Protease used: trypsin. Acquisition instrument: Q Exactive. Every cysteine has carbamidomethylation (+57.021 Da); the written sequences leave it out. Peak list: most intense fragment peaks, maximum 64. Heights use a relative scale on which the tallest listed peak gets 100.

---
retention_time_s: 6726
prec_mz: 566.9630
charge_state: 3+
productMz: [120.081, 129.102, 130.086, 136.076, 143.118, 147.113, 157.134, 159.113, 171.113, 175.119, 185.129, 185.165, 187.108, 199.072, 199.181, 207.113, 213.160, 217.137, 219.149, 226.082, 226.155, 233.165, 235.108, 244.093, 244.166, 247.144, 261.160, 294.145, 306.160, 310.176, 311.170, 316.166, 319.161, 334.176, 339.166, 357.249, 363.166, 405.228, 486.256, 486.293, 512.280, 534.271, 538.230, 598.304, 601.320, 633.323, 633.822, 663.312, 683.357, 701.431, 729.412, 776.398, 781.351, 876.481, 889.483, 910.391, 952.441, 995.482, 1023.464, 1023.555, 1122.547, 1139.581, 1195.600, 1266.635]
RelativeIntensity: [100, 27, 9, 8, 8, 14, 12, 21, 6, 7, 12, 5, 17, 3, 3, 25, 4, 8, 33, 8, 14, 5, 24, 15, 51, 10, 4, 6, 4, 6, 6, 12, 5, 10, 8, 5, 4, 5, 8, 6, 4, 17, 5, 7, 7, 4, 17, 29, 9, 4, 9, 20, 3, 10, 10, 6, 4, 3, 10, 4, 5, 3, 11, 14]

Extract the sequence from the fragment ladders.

The precursor at m/z 566.9630, charge 3+, has a neutral mass of 1697.867 Da.

y ladder, starting at 19.018 for water plus a proton, read from the C-terminus:
y1 147.113: +128.095 = K
y2 244.166: +97.053 = P
y3 357.249: +113.083 = L/I
y4 486.293: +129.044 = E
y5 601.320: +115.027 = D
y6 729.412: +128.092 = K
y7 876.481: +147.069 = F
y8 1023.555: +147.074 = F
y10 1195.600: +172.045 = a gap consistent with D + G
y11 1266.635: +71.035 = A
Subtract the last y ion from the whole peptide (MH+): 432.24 = a gap that this step does not resolve

We read the b series from the N-terminus, starting from a proton (1.007):
b2 187.108: +186.101 = a gap consistent with S + V
b3 334.176: +147.068 = F

Across the two ladders, b 334.176 to the complement of y 1266.635: 99.07 = V

That gives <gap 186.101>FVA<gap 172.045>FFKDELPK; these steps do not settle the rest. Read L as L or I.

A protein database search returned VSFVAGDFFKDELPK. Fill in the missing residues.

Gap 186.101 -> VS (186.100)
Gap 172.045 -> GD (172.048)
The peptide's calculated mass is 1697.866 Da.

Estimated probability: 99%
Assignments: 147.113 -> y1+ | 244.166 -> y2+ | 357.249 -> y3+ | 486.293 -> y4+ | 601.320 -> y5+ | 729.412 -> y6+ | 876.481 -> y7+ | 1023.555 -> y8+ | 512.280 -> y8++ | 1195.600 -> y10+ | 598.304 -> y10++ | 1266.635 -> y11+ | 633.822 -> y11++ | 683.357 -> y12++ | 187.108 -> b2+ | 334.176 -> b3+ | 129.102 -> y1-H2O+ | 130.086 -> y1-NH3+ | 226.155 -> y2-H2O+ | 316.166 -> b3-H2O+ | 663.312 -> b12-NH3++ | 159.113 -> a2+ | 143.118 -> int VA-CO | 171.113 -> int VA | 207.113 -> int SF-CO | 219.149 -> int FV-CO | 235.108 -> int SF | 244.093 -> int AGD | 247.144 -> int FV | 486.256 -> int KDEL | 120.081 -> F immonium